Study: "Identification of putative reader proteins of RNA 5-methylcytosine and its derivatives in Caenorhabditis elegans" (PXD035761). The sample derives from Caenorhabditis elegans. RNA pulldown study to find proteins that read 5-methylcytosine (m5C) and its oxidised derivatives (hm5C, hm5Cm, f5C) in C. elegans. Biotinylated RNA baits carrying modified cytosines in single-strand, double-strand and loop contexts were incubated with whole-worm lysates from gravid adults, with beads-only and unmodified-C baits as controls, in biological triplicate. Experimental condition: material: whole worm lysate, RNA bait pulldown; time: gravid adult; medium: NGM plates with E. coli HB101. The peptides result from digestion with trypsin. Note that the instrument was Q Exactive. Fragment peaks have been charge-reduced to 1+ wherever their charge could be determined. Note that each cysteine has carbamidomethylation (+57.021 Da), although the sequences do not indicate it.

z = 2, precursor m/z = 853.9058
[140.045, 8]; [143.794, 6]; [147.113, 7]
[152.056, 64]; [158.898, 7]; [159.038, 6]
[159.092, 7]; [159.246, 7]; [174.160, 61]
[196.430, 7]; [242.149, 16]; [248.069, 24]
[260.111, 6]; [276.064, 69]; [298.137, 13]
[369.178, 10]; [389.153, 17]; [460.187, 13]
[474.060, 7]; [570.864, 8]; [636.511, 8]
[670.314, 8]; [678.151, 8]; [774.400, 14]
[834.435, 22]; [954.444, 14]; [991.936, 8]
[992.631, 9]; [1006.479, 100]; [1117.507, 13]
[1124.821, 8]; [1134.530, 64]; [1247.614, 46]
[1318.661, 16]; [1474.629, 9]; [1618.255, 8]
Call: N[Deamidated]CIALQGDITTNETR
ID confidence: 0.90
Alternatives: none
Modified residues: deamidation on N1
Monoisotopic mass: 1705.7941 Da
Mass error: +1.7 ppm
Matched intensity: 56%
From protein: Putative rRNA methyltransferase (CELE_H06I04.3, Q9N5N9)
Species: Caenorhabditis elegans
Precursor neutral mass: 1705.797 Da
Assignments: int. LQ 242.149, a_2 248.069, b_2 276.064, b_3 389.153, b_4 460.187, y_7 834.435, y_9 1006.479, y_10-NH3 1117.507, y_10 1134.530, y_11 1247.614, y_12 1318.661